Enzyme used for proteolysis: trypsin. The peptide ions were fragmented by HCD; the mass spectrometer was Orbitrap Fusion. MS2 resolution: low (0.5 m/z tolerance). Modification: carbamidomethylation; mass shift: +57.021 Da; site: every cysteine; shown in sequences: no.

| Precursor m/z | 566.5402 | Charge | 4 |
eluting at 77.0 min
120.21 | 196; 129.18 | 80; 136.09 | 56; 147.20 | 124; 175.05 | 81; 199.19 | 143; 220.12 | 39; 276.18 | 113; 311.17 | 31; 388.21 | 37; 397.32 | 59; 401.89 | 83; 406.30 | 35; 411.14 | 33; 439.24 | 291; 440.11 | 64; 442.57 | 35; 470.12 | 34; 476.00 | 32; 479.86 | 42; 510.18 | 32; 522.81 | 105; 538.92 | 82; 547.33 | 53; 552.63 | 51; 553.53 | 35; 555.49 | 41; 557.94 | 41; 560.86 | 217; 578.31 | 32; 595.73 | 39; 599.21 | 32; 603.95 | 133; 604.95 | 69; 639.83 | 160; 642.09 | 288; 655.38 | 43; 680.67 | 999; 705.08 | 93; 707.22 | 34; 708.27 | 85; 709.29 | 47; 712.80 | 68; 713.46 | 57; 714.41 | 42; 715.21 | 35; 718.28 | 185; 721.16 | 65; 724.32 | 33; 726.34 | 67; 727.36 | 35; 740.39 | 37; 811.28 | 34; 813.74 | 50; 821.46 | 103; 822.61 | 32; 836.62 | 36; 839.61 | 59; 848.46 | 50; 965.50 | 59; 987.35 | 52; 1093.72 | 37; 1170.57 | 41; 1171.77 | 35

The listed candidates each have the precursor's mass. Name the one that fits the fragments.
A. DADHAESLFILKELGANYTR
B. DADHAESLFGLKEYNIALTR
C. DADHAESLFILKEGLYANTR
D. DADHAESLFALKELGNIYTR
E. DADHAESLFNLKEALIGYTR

DADHAESLFALKELGNIYTR, labeled D. The number of matched b and y ions is 13 for A, 12 for B, 12 for C, 18 for D and 13 for E.

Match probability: 0.99
Labelled peaks: 175.05 (y1 +R); 276.18 (y2 +T); 836.62 (y7); 965.50 (y8 +E); 1093.72 (y9 +K); 547.33 (y9++); 603.95 (y10++ +L); 639.83 (y11++ +A); 510.18 (b5); 726.34 (b7 +ES); 1170.57 (b11); 708.27 (b7-H2O); 821.46 (b8-H2O); 439.24 (y3 or b4); 120.21 (immonium F); 136.09 (immonium Y); 709.29 (b7-H2O isotope); 727.36 (b7 isotope); 822.61 (b8-H2O isotope); 1171.77 (b11 isotope)